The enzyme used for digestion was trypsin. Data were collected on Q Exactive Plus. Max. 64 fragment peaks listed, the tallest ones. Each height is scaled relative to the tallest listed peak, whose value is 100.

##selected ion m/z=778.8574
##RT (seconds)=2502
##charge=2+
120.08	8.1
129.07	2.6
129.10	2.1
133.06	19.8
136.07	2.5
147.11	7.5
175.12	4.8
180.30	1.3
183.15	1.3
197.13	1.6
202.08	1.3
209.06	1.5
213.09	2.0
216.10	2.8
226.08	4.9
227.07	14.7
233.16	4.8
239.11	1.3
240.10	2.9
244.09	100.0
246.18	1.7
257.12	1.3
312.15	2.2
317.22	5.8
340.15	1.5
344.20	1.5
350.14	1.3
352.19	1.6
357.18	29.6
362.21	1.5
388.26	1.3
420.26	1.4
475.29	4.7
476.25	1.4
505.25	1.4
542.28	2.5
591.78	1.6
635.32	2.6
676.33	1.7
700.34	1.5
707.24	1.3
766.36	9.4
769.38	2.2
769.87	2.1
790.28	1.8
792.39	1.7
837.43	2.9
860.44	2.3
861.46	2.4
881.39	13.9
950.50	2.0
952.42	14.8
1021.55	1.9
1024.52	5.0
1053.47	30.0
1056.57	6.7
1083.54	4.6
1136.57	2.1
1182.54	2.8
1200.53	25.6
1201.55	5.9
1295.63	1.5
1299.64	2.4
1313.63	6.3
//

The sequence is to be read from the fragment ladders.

The precursor ion (m/z 778.8574, charge 2+) has a neutral mass of 1555.700 Da.

From the C-terminus, the y series, with water plus one proton (19.018) as its origin:
y1 147.11: +128.09 = K
y2 246.18: +99.07 = V
y3 317.22: +71.04 = A
y4 388.26: +71.04 = A
y5 475.29: +87.03 = S
y6 635.32: +160.03 = C(+57.02)
y7 766.36: +131.04 = M
y8 881.39: +115.03 = D
y9 952.42: +71.03 = A
y10 1053.47: +101.05 = T
y11 1200.53: +147.06 = F
y12 1313.63: +113.10 = L/I
Taking the last y ion from MH+ leaves 243.08 = maybe D + Q, or E + N; order not shown

b ions, from the N-terminus, starting at a proton (1.007):
b2 244.09: +243.08 = maybe D + Q, or E + N, or G + W; order not shown
b3 357.18: +113.09 = L/I
b ion 676.33: +319.15 = maybe R + Y; order not shown

Partial sequence: [gap 243.08]LFTADMC(cam)SAAVK. Each L may be isoleucine.

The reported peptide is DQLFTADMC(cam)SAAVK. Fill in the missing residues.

DQ accounts for the 243.08 gap (calc. 243.086).
Total: 1555.701 Da calculated, 1555.700 Da from the precursor.

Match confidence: 0.99
Annotation: 147.11 y1+, 246.18 y2+, 317.22 y3+, 388.26 y4+, 475.29 y5+, 635.32 y6+, 766.36 y7+, 881.39 y8+, 952.42 y9+, 1053.47 y10+, 1200.53 y11+, 1313.63 y12+, 244.09 b2+, 357.18 b3+, 676.33 b6+, 129.10 y1-H2O+, 1182.54 y11-H2O+, 591.78 y11-H2O++, 1295.63 y12-H2O+, 226.08 b2-H2O+, 227.07 b2-NH3+, 340.15 b3-NH3+, 216.10 a2+, 344.20 internal-LFT-H2O, 362.21 internal-LFT, 120.08 F immonium